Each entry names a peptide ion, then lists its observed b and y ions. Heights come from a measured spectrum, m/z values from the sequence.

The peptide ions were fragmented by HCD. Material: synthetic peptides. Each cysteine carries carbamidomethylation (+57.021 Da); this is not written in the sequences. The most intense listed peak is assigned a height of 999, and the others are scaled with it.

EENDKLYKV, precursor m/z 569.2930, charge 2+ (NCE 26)
'118.0863','160' y1
'246.1812','986' y2
'259.0925','413' b2
'409.2445','373' y3
'440.2504','373' y7++
'488.1623','93' b4
'504.7717','346' y8++
'510.7535','999' b8++
'522.3286','226' y4
'616.2573','107' b5
'650.4236','306' y5
'729.3414','333' b6
'765.4505','240' y6
'879.4935','733' y7
'892.4047','986' b7
'1008.5360','67' y8
'1020.4996','200' b8

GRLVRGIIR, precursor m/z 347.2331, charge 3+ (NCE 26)
'175.1190','330' y1
'201.1472','30' y3++
'214.1299','110' b2
'229.6579','30' y4++
'288.2030','250' y2
'291.6954','250' b5++
'307.7085','50' y5++
'320.2061','40' b6++
'327.2139','240' b3
'357.2427','260' y6++
'376.7481','250' b7++
'401.2871','100' y3
'413.7847','999' y7++
'426.2823','210' b4
'433.2902','380' b8++
'458.3085','569' y4

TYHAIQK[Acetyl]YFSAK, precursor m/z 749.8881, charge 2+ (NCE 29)
'147.1128','70' y1
'218.1499','70' y2
'265.1183','10' b2
'305.1819','100' y3
'402.1772','350' b3
'442.7349','30' b7++
'452.2504','80' y4
'473.2143','200' b4
'524.2665','20' b8++
'586.2984','100' b5
'615.3137','100' y5
'617.8326','999' y10++
'699.3643','90' y11++
'714.3569','50' b6
'785.4192','100' y6
'884.4625','90' b7
'913.4778','180' y7
'1026.5619','350' y8
'1047.5258','70' b8
'1097.5990','440' y9
'1194.5942','40' b9
'1234.6578','110' y10
'1352.6633','10' b11

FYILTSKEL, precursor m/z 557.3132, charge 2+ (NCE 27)
'132.1019','120' y1
'261.1445','20' y2
'311.1390','999' b2
'389.2395','110' y3
'402.2473','30' y7++
'424.2231','260' b3
'476.2715','160' y4
'491.7658','10' b8++
'537.3071','30' b4
'577.3192','490' y5
'638.3548','20' b5
'690.4033','679' y6
'803.4873','679' y7
'966.5506','120' y8
'982.5244','70' b8

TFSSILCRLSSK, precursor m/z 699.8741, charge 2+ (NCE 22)
'147.1128','385' y1
'234.1448','343' y2
'249.1234','375' b2
'321.1768','323' y3
'336.1554','104' b3
'532.3000','312' y9++
'536.2715','135' b5
'575.8161','999' y10++
'590.3621','166' y5
'649.3555','302' b6
'750.3927','479' y6
'863.4767','801' y7
'976.5608','219' y8
'1063.5929','146' y9
'1078.5714','270' b9
'1150.6249','656' y10
'1165.6034','385' b10
'1252.6354','156' b11

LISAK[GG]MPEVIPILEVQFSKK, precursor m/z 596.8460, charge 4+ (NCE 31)
'147.1128','30' y1
'227.1754','290' b2
'275.2078','20' y2
'314.2074','20' b3
'362.2398','30' y3
'368.7213','20' y6++
'396.9044','30' y10+++
'433.2425','10' y7++
'489.7846','60' y8++
'509.3082','50' y4
'542.2970','40' b9++
'542.9870','240' y14+++
'546.3266','20' y9++
'594.8530','999' y10++
'627.3824','60' b5
'637.3668','70' y5
'651.3950','140' y11++
'667.3798','90' y16+++
'691.0588','40' y17+++
'700.9292','70' y12++
'720.0695','110' y18+++
'736.4352','100' y6
'757.7642','20' y19+++
'758.4229','70' b6
'765.4505','50' y13++
'813.9769','579' y14++
'865.4778','170' y7
'879.4971','190' y15++
'978.5618','220' y8
'984.5182','20' b8
'1000.5661','20' y16++
'1083.5867','60' b9
'1091.6459','60' y9
'1188.6987','589' y10
'1301.7827','30' y11
'1400.8512','10' y12

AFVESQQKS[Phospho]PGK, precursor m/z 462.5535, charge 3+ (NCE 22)
'219.1128','170' b2
'301.1870','50' y3
'318.1812','20' b3
'468.1854','10' y4
'470.2184','80' y8++
'534.7397','200' y9++
'584.2739','999' y10++
'657.8081','120' y11++
'939.4296','10' y8